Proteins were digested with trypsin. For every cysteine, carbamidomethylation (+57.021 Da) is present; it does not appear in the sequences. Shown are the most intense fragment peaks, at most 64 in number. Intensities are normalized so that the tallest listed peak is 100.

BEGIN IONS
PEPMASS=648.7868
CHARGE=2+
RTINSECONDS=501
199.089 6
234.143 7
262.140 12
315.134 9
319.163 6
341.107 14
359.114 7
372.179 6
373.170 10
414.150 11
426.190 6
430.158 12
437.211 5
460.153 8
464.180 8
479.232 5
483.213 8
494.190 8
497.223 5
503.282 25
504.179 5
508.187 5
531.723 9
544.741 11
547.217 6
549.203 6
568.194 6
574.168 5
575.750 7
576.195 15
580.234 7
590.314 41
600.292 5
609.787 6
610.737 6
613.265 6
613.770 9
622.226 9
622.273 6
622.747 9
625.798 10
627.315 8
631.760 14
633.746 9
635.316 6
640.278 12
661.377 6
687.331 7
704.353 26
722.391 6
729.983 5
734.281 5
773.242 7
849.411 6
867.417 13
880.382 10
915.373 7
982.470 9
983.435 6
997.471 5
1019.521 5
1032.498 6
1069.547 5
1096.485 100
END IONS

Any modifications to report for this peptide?
The answer is no.

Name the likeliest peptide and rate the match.
1. AENDYNSLQDK	0.99

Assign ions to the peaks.
y2 = 262.140, b3 = 315.134, y3-NH3 = 373.170, b4 = 430.158, y8-NH3^2 = 483.213, y4 = 503.282, b5-NH3 = 576.195, y5 = 590.314, y10^2 = 613.265, y10^2 iso1 = 613.770, precursor-NH3^2 = 640.278, y6-NH3 = 687.331, y6 = 704.353, y7-H2O = 849.411, y7 = 867.417, y9 = 1096.485